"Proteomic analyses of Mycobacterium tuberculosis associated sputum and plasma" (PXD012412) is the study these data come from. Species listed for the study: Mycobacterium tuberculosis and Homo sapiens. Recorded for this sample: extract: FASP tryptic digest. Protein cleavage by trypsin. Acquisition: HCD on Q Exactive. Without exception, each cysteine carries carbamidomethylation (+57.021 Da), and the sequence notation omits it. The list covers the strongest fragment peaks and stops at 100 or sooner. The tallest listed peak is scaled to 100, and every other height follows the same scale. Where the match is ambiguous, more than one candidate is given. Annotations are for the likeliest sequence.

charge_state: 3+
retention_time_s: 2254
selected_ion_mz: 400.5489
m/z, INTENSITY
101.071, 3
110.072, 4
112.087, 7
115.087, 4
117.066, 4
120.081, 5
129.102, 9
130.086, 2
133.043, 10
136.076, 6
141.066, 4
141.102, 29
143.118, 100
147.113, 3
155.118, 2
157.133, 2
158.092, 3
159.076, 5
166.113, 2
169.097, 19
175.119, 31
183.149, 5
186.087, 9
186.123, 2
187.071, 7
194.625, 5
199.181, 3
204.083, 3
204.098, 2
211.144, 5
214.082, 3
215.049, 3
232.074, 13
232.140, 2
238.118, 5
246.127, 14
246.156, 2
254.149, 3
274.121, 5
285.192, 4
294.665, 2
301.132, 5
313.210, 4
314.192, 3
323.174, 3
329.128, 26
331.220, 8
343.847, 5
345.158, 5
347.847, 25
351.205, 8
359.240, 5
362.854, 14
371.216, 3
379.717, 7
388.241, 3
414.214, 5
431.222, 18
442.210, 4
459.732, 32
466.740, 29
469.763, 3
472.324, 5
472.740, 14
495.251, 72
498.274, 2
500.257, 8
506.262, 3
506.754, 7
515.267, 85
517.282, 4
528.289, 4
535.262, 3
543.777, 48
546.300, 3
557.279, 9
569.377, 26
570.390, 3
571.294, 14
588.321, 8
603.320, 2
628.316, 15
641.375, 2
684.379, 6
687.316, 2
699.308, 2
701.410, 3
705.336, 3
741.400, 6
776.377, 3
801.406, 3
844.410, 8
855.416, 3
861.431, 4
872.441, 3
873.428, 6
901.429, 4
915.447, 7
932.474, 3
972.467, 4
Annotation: no assignments
Putative IDs: no peptide assigned
Precursor neutral mass: 1198.625 Da